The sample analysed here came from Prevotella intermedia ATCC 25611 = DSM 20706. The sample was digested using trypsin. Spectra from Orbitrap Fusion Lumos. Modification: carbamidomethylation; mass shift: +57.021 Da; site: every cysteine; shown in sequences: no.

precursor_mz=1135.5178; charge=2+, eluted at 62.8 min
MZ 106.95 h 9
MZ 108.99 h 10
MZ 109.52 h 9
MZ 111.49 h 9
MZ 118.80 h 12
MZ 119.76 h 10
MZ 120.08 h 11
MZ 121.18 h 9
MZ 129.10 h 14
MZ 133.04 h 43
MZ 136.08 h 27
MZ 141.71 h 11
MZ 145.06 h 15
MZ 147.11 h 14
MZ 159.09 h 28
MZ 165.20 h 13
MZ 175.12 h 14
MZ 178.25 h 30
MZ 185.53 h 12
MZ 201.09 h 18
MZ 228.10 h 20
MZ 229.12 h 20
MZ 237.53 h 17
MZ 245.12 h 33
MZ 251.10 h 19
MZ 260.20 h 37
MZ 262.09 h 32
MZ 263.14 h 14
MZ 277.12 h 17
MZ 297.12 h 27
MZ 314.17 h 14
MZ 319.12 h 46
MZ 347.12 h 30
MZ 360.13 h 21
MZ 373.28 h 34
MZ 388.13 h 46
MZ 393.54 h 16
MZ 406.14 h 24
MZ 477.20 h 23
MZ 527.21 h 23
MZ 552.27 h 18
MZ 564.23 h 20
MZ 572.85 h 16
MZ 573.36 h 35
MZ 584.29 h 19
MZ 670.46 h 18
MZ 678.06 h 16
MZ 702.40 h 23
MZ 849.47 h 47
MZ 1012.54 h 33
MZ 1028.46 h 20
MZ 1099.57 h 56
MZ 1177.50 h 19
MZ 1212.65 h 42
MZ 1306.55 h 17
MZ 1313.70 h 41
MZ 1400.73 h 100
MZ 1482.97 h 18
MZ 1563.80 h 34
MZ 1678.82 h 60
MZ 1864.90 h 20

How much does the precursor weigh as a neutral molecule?
2269.021 Da; that is (m/z − 1.00728) times 2.

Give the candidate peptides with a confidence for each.
1) SGTCWDYSTLSYFEAEILK, 99%

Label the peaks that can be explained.
147.11 y1, 260.20 y2, 373.28 y3, 573.36 y5, 702.40 y6, 849.47 y7, 1012.54 y8, 1099.57 y9, 1212.65 y10, 1313.70 y11, 1400.73 y12, 1563.80 y13, 1678.82 y14, 1864.90 y15, 145.06 b2, 406.14 b4, 129.10 y1-H2O, 228.10 b3-H2O, 388.13 b4-H2O, 201.09 EA internal, 251.10 YS internal, 262.09 TC internal, 277.12 FE internal, 314.17 AEI internal, 319.12 CW-CO internal, 347.12 CW internal, 477.20 FEAE internal, 527.21 SYFE internal, 120.08 immonium F, 133.04 immonium C(cam), 136.08 immonium Y, 159.09 immonium W

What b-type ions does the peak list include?
b2 and b4.